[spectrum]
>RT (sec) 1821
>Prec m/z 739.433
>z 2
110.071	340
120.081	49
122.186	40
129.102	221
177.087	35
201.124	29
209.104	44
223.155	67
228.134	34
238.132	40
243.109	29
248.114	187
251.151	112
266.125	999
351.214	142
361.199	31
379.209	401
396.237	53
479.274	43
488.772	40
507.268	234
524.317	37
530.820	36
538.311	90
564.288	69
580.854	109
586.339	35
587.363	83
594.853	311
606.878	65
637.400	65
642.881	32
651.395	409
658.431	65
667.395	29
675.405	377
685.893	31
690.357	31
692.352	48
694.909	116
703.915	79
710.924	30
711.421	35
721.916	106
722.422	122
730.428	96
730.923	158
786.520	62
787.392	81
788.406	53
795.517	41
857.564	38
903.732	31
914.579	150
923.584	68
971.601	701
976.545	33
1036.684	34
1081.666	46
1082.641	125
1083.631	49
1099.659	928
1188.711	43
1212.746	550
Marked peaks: y2 +SA (177.087), y6 (658.431), y7 +K (786.520), y8 +A (857.564), y9 +G (914.579), y10 +G (971.601), y11 +Q (1099.659), y12 +L (1212.746), y12^2 (606.878), y13^2 +H (675.405), y14^2 +A (710.924), b3 +GAH (266.125), b4 +L (379.209), b5 +Q (507.268), b6 +G (564.288), b8 +GA (692.352), b10 +KR (976.545), b10^2 (488.772), b11^2 +V (538.311), b12^2 +I (594.853), b13^2 +I (651.395), b14^2 +S (694.909), y11-NH3 (1082.641), b3-H2O (248.114), b4-H2O (361.199), b12-NH3^2 (586.339), b13-NH3^2 (642.881), a3 (238.132), a4 (351.214), a5 (479.274), p-H2O^2 (730.428), p-NH3^2 (730.923), internal IS (201.124), internal AH (209.104), internal HL-CO (223.155), internal QGG (243.109), internal HL (251.151), immonium H (110.071), y14^2 M+1 (711.421)
Interpretation: GAHLQGGAKRVIISA (confident)
Calculated monoisotopic mass: 1476.8525 Da | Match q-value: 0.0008 | Protein match: Glyceraldehyde-3-phosphate dehydrogenase (GAPDH, P04406) | Organism: Homo sapiens

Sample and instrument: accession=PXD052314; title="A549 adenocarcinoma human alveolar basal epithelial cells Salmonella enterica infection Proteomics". Organisms in this study: Escherichia coli and Homo sapiens. Which protease was used? None; the peptides were measured undigested. Tandem mass spectra were obtained on Orbitrap Exploris 480 by means of HCD fragmentation.